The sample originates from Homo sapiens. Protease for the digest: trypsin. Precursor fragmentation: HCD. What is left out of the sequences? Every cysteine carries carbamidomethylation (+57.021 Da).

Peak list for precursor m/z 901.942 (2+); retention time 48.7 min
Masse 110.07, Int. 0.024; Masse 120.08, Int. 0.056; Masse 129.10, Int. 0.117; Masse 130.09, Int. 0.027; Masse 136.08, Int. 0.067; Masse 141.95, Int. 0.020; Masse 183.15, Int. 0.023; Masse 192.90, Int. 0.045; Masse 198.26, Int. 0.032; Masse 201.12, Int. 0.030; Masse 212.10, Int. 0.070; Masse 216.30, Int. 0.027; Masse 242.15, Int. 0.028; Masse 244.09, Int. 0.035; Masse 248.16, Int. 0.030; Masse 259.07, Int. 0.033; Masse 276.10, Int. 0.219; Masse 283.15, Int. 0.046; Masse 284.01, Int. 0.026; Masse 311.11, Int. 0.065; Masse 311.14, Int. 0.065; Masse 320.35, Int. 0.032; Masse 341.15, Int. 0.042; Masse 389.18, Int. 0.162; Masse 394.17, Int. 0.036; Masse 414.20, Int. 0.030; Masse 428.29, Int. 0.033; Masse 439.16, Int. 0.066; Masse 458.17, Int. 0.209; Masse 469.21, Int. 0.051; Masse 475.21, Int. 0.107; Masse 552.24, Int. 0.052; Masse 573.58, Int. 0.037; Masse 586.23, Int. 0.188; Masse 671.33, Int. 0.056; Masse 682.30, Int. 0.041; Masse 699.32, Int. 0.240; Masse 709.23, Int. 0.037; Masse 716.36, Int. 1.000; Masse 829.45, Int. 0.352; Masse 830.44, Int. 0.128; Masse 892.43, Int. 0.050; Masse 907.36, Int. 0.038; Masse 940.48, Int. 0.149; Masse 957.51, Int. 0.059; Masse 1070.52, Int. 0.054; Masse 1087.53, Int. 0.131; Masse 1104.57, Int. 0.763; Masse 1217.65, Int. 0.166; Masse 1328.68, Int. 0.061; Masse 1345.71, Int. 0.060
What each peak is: {"716.36": "y6", "1104.57": "y9", "829.45": "y7", "699.32": "b5", "276.10": "internal-M[+15.9949]Q", "458.17": "b3", "586.23": "b4", "1217.65": "y10", "389.18": "internal-M[+15.9949]QI", "940.48": "y8-NH3", "1087.53": "b8", "129.10": "y1-H2O", "212.10": "internal-PN", "136.08": "imm. Y", "439.16": "internal-YM[+15.9949]Q", "311.14": "b2", "311.11": "internal-YM[+15.9949]", "1328.68": "y11-NH3", "1345.71": "y11", "957.51": "y8", "671.33": "a5", "120.08": "imm. F", "469.21": "internal-PNEQ", "283.15": "a2", "341.15": "internal-PNE", "682.30": "b5-NH3", "394.17": "b3-CH4SO", "244.09": "internal-NE", "248.16": "y2", "242.15": "internal-QI", "130.09": "y1-NH3"}
Potential peptides:
#1 FYM[+15.9949]QIFQLPNEQTK, 99%
Modifications: oxidation on M3
Formula: C83H123N19O24S
Matched intensity: 84%
Backbone bonds with an ion: 8 of 13
From protein: 1-phosphatidylinositol 3-phosphate 5-kinase (PIKFYVE, Q9Y2I7)
Location: 810-823
Taxon: Homo sapiens
Neutral mass: 1801.869 Da
Order not shown by the fragments: F1-Y2, P9-Q12, T13-K14